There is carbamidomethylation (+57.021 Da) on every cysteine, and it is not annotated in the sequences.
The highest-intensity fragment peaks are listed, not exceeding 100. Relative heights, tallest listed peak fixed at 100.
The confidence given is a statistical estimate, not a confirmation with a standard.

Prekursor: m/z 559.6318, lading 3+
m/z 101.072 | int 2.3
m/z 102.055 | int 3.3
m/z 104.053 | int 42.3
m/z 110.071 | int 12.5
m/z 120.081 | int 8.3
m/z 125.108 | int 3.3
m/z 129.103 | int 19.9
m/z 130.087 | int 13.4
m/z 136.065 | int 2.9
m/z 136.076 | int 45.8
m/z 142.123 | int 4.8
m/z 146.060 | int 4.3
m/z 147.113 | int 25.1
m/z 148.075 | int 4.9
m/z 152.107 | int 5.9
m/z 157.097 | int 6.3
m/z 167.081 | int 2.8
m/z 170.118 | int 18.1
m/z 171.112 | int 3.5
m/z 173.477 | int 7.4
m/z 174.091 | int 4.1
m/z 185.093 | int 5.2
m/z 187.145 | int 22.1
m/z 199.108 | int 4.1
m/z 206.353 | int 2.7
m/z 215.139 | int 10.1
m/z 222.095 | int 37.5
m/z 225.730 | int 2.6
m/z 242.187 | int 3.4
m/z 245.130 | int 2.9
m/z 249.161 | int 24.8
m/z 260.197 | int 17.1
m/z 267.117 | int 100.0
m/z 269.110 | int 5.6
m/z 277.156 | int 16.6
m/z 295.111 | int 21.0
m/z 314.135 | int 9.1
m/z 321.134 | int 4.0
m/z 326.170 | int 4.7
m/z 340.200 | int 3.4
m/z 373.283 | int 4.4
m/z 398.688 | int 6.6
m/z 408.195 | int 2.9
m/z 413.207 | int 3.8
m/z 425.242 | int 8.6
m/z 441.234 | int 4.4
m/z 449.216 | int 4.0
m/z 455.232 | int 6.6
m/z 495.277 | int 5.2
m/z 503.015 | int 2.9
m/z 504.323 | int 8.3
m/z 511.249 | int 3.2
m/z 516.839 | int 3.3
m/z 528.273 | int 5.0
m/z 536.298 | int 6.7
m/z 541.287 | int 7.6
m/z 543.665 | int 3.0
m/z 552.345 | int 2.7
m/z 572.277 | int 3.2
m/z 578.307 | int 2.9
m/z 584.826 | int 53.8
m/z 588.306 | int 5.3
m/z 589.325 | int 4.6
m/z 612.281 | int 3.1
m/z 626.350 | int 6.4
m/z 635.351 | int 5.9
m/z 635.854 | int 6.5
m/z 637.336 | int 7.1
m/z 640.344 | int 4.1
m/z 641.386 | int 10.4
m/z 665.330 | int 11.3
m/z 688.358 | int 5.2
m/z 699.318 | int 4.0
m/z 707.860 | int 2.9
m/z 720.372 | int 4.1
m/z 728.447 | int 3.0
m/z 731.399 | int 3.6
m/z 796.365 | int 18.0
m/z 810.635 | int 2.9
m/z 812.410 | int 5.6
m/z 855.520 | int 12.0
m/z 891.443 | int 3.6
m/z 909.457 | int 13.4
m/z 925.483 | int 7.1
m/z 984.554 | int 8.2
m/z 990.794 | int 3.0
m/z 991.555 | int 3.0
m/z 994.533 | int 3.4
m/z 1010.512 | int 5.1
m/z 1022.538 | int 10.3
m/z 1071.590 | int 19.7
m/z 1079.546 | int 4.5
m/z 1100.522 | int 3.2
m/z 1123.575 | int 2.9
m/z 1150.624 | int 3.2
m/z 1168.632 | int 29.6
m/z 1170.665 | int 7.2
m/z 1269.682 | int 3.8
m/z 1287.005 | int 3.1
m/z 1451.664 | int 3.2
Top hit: MYLTPSEK(hib)HMLLK
Reliability: 90%
Mods: hydroxyisobutyrylation on K8
Monoisotopic mass: 1675.8677 Da
Intensity explained: 66%
Backbone bonds with an ion: 11 of 12
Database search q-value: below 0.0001
Neutral mass: 1675.874 Da
Order taken from the database: M1-Y2
Fragment annotation: 267.117 (a2), 584.826 (y9^2), 136.076 (imm. Y), 104.053 (imm. M), 1168.632 (y9), 147.113 (y1), 249.161 (int YL-CO), 187.145 (y3^2), 295.111 (b2), 129.103 (y1-H2O), 1071.590 (y8), 796.365 (int PSEK(hib)HM), 260.197 (y2), 277.156 (int YL), 130.087 (y1-NH3), 110.071 (imm. H), 855.520 (y6), 665.330 (int PSEK(hib)H), 641.386 (y5), 215.139 (int LT), 314.135 (int PSE), 504.323 (y4), 984.554 (y7), 536.298 (y8^2), 635.854 (y10^2+i), 626.350 (y10-H2O^2), 157.097 (int PS-CO), 635.351 (y10^2), 185.093 (int PS), 495.277 (int HMLL), 373.283 (y3), 199.108 (int TP), 1269.682 (y10), 171.112 (int TP-CO), 242.187 (y2-H2O), 102.055 (imm. E), 1150.624 (y9-H2O), 612.281 (int EK(hib)HM), 245.130 (int ML), 408.195 (b3), 167.081 (int PS-H2O)

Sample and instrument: Species sampled: Mus musculus. enzyme=trypsin. Spectra were recorded on Q Exactive Plus using HCD fragmentation.